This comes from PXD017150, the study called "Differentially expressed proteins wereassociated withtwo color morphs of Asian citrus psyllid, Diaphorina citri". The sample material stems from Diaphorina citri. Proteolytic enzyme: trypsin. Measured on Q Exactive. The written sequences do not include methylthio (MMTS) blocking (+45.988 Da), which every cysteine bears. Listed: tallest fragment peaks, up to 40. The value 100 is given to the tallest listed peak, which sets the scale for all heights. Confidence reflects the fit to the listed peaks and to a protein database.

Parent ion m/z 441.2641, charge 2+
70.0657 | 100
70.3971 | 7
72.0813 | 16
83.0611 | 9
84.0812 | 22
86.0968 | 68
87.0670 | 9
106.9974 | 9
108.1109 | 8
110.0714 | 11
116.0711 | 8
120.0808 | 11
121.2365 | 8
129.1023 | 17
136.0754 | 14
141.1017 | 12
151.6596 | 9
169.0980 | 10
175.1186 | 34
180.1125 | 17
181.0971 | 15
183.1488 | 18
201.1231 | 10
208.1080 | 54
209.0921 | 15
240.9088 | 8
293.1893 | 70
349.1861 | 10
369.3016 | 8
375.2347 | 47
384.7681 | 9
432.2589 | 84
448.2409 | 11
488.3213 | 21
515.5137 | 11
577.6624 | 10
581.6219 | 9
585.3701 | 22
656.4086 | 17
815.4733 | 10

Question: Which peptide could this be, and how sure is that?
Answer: QPAPLSLR (0.99)

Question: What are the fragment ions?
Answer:
70.07,Imm-P
86.10,Imm-L/I
141.10,int(PA-CO)
169.10,int(PA)
175.12,y1
201.12,int(LS)
208.11,b2-H2O
209.09,b2-NH3
293.19,y5^2
375.23,y3
432.26,precursor-H2O^2
488.32,y4
585.37,y5
656.41,y6